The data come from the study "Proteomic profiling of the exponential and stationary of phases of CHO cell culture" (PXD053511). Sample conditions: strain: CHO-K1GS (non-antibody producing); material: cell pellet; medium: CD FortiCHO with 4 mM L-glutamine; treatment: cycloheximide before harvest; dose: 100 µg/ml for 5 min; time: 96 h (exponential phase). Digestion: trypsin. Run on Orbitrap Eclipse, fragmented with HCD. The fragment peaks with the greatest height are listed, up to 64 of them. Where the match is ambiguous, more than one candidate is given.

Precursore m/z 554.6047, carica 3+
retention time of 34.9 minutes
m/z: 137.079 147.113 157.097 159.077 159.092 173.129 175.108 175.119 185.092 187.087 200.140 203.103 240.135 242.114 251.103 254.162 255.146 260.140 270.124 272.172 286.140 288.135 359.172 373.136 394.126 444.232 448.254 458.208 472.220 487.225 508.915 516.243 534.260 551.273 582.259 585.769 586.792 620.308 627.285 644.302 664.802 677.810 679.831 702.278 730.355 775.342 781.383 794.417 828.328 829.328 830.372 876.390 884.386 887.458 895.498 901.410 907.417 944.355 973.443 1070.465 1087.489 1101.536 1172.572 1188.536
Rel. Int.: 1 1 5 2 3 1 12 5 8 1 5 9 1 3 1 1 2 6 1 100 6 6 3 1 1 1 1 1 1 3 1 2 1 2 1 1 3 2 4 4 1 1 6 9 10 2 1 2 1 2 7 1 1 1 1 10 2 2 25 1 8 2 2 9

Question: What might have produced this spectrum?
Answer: TTTWAKPTMQEDPR
Probability correct: 99%

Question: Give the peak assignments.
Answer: immonium W 159.092 | a2 175.108 | y1 175.119 | b2-H2O 185.092 | int(AK) 200.140 | b2 203.103 | y2-H2O 254.162 | y2-NH3 255.146 | int(TW-CO) 260.140 | int(TW-H2O) 270.124 | y2 272.172 | b3-H2O 286.140 | int(TW) 288.135 | int(TWA) 359.172 | int(QED) 373.136 | b8++ 444.232 | int(PTMQ) 458.208 | b4-H2O 472.220 | y8++ 487.225 | y4 516.243 | y9++ 551.273 | y10++ 586.792 | y5 644.302 | y11++ 679.831 | int(PTMQED) 702.278 | y12++ 730.355 | y6 775.342 | y7 876.390 | b8 887.458 | y8 973.443 | y9 1101.536 | y10 1172.572

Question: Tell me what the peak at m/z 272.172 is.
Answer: The peak at m/z 272.172 belongs to y2, i.e. the last 2 residues (PR), charge 1+.

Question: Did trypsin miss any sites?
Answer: No missed sites.

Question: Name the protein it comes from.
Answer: E3 ubiquitin-protein ligase (Nedd4, A0A9J7FSC3), residues 427 to 440 (not unique: other genes encoding it, 1).